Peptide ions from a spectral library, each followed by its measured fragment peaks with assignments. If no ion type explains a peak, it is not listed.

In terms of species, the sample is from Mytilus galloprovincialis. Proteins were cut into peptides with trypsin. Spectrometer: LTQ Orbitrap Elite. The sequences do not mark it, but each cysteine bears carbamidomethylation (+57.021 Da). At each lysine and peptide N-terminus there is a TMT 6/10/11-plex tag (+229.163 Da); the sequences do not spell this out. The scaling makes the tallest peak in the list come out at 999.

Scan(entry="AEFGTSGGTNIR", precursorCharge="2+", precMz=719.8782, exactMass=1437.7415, data=[
    (1009.501,999,"y10"),
    (230.170,988,"whole tag"),
    (175.118,535,"y1"),
    (1138.546,461,"y11"),
    (430.250,457,"b2"),
    (1151.547,415,"b10"),
    (936.459,352,"b8"),
    (301.207,303,"b1"),
    (735.384,284,"b5"),
    (273.212,282,"a1"),
    (862.438,277,"y9"),
    (717.374,173,"b5-H2O"),
    (549.322,170,"a3"),
    (634.336,162,"b4"),
    (288.203,152,"y2"),
    (879.435,140,"b7"),
    (617.331,137,"y6"),
    (577.318,132,"b3"),
    (1037.505,119,"b9"),
    (805.412,98,"y8"),
    (704.369,96,"y7"),
    (216.098,94,"int GGT"),
    (908.461,77,"a8"),
    (385.218,69,"y3-NH3")
])
Certainty: 99%

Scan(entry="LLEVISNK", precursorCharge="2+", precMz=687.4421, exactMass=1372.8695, data=[
    (230.170,999,"whole tag"),
    (585.381,575,"b3"),
    (684.451,374,"b4"),
    (343.254,298,"b1"),
    (577.351,269,"y3"),
    (376.276,263,"y1"),
    (690.434,235,"y4"),
    (1031.632,200,"y7"),
    (918.543,197,"y6"),
    (315.259,196,"a1"),
    (789.508,182,"y5"),
    (797.536,179,"b5"),
    (456.339,164,"b2"),
    (490.319,100,"y2"),
    (656.452,71,"a4"),
    (557.386,71,"a3")
])
Certainty: 99%

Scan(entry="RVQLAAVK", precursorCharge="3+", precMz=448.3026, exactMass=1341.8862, data=[
    (376.276,999,"y1"),
    (596.373,910,"b3-NH3"),
    (546.382,880,"y3"),
    (475.345,660,"y2"),
    (230.170,611,"whole tag"),
    (617.420,562,"y4"),
    (939.633,548,"a7"),
    (868.557,514,"b6"),
    (840.564,492,"a6"),
    (468.314,421,"b2-NH3"),
    (709.458,415,"b4-NH3"),
    (485.340,306,"b2"),
    (780.494,248,"b5-NH3"),
    (769.526,243,"a5"),
    (797.523,233,"b5"),
    (698.489,216,"a4"),
    (851.531,152,"b6-NH3"),
    (730.503,128,"y5"),
    (726.488,128,"b4"),
    (967.629,83,"b7"),
    (386.271,83,"b1"),
    (957.628,71,"y7"),
    (101.071,70,"imm Q")
])
Certainty: 99%

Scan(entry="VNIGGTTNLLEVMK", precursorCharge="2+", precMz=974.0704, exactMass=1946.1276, data=[
    (230.171,999,"whole tag"),
    (1341.754,525,"b11"),
    (443.283,422,"b2"),
    (1099.628,340,"b9"),
    (329.240,324,"b1"),
    (986.545,292,"b8"),
    (1071.631,185,"a9"),
    (376.275,176,"y1"),
    (606.385,169,"y3"),
    (507.316,161,"y2"),
    (301.244,156,"a1"),
    (613.388,151,"b4"),
    (872.500,143,"b7"),
    (528.370,134,"a3"),
    (670.410,129,"b5"),
    (848.513,128,"y5")
])
Certainty: 99%

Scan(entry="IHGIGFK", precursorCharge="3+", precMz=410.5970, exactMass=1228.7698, data=[
    (580.367,999,"y3"),
    (343.255,662,"b1"),
    (537.336,624,"b3"),
    (230.171,567,"whole tag"),
    (376.277,511,"y1"),
    (110.071,496,"imm H"),
    (315.260,388,"a1"),
    (480.314,308,"b2"),
    (523.344,200,"y2"),
    (120.081,186,"imm F"),
    (143.118,119,"int GI-CO"),
    (452.319,109,"a2"),
    (750.474,90,"y5"),
    (240.661,62,"b2++"),
    (693.451,61,"y4"),
    (509.340,38,"a3"),
    (707.442,37,"b5"),
    (622.424,33,"a4"),
    (195.089,28,"int HG"),
    (171.113,18,"int GI"),
    (650.419,17,"b4"),
    (269.171,13,"b3++"),
    (167.093,12,"int HG-CO")
])
Certainty: 99%